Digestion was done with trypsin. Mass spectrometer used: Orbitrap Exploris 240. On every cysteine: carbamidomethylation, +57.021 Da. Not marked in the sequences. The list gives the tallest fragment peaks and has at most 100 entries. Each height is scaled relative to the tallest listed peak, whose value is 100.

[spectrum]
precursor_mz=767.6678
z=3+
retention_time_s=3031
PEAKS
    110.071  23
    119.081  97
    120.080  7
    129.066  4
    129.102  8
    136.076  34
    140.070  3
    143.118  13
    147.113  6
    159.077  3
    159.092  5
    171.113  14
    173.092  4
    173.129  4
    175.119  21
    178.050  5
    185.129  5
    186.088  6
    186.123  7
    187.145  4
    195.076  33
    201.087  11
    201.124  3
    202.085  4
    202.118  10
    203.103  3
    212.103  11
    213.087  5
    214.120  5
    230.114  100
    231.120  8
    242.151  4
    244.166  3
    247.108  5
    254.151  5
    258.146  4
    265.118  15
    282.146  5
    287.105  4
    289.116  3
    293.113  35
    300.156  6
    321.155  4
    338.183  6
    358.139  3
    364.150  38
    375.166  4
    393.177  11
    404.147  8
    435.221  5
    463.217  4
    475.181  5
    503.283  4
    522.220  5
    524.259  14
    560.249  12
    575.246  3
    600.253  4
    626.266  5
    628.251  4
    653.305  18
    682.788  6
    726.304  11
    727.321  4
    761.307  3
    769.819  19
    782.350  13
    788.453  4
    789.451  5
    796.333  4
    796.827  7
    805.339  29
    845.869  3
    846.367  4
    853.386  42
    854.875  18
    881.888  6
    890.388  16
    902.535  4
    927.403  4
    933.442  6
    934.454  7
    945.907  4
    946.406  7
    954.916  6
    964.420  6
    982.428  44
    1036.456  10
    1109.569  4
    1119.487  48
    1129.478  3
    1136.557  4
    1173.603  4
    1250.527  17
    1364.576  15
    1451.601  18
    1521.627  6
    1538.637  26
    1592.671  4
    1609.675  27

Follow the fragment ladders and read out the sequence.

The precursor is at m/z 767.6678, its charge is 3+, and its neutral mass is 2299.982 Da.

With water plus a proton (19.018) as the starting point, the y ladder from the C-terminus reads:
y1 175.119: +156.101 = R
y2 338.183: +163.064 = Y
y3 524.259: +186.076 = W
y4 653.305: +129.046 = E
y5 782.350: +129.045 = E
y6 853.386: +71.036 = A
y7 982.428: +129.042 = E
y8 1119.487: +137.059 = H
y9 1250.527: +131.040 = M
y10 1364.576: +114.049 = N
y11 1451.601: +87.025 = S
y12 1538.637: +87.036 = S
y13 1609.675: +71.038 = A
From: last y ion; to: whole peptide (MH+); difference: 691.31 = a gap, left open

Series: b; read from: N-terminus; start: a proton (1.007):
b2 230.114: +229.107 = a gap consistent with Q + T
b3 393.177: +163.063 = Y
b4 522.220: +129.043 = E

Given the precursor mass, the b ion at 522.220 and the y ion at 1609.675 break bonds that are 170.10 apart: a gap consistent with A + V, or G + L/I

These singly charged ions give only part of the sequence: [229.107]YE[170.10]ASSNMHEAEEWYR.

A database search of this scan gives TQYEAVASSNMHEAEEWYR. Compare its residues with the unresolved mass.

TQ accounts for the 229.107 gap (calc. 229.106).
AV accounts for the 170.10 gap (calc. 170.106).
The whole peptide comes to 2299.980 Da, against 2299.982 measured.

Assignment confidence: 0.99
Peak identities:
ion	m/z
y1	175.119
y2	338.183
y3	524.259
y4	653.305
y5	782.350
y6	853.386
y7	982.428
y8	1119.487
y8^2	560.249
y9	1250.527
y10	1364.576
y10^2	682.788
y11	1451.601
y11^2	726.304
y12	1538.637
y12^2	769.819
y13	1609.675
y13^2	805.339
y14^2	854.875
y15^2	890.388
y16^2	954.916
b2	230.114
b3	393.177
b4	522.220
y2-NH3	321.155
y7-H2O	964.420
y12-NH3^2	761.307
y13-H2O^2	796.333
y13-NH3^2	796.827
y14-H2O^2	845.869
y14-NH3^2	846.367
y15-NH3^2	881.888
y16-H2O^2	945.907
y16-NH3^2	946.406
b2-H2O	212.103
b2-NH3	213.087
b3-H2O	375.166
b5-H2O	575.246
a2	202.118
int. AV-CO	143.118
int. AS	159.077
int. AV	171.113
int. EA-CO	173.092
int. EA	201.087
int. AVA	242.151
int. VAS	258.146
int. YE-CO	265.118
int. EAV-H2O	282.146
int. SSN	289.116
int. YE	293.113
int. EAV	300.156
int. YEA	364.150
int. YEAV	463.217
imm. H	110.071
imm. Y	136.076
imm. W	159.092